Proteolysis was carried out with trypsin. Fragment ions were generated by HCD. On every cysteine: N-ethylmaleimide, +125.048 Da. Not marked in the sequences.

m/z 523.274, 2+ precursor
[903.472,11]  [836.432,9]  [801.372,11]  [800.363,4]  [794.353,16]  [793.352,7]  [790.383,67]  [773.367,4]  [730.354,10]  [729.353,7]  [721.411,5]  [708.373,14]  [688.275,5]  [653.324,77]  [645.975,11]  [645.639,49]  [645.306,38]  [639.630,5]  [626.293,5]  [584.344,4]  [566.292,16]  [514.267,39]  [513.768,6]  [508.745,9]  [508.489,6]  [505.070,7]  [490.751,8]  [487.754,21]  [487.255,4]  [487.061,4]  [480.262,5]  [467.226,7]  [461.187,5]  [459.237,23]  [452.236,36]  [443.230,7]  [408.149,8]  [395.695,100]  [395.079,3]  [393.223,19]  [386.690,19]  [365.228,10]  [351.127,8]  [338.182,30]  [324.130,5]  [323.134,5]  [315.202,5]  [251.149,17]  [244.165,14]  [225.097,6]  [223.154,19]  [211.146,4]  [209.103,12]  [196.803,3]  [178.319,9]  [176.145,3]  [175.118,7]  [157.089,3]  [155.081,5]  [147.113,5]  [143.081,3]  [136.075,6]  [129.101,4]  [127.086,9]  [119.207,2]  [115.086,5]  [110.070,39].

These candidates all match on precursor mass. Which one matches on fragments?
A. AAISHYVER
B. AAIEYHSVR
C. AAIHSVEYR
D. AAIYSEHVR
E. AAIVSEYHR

(C)

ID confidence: 99%
Matched peaks:
110.070 Imm-H
115.086 a(2)
136.075 Imm-Y
143.081 b(2)
175.118 y(1)
223.154 IH-CO internal
225.097 HS internal
251.149 IH internal
338.182 y(2)
365.228 a(4)
386.690 y(6)-H2O++
393.223 b(4)
395.695 y(6)++
443.230 y(7)-H2O++
452.236 y(7)++
467.226 y(3)
480.262 b(5)
487.754 y(8)++
514.267 precursor-H2O++
566.292 y(4)
653.324 y(5)
708.373 b(7)
790.383 y(6)
903.472 y(7)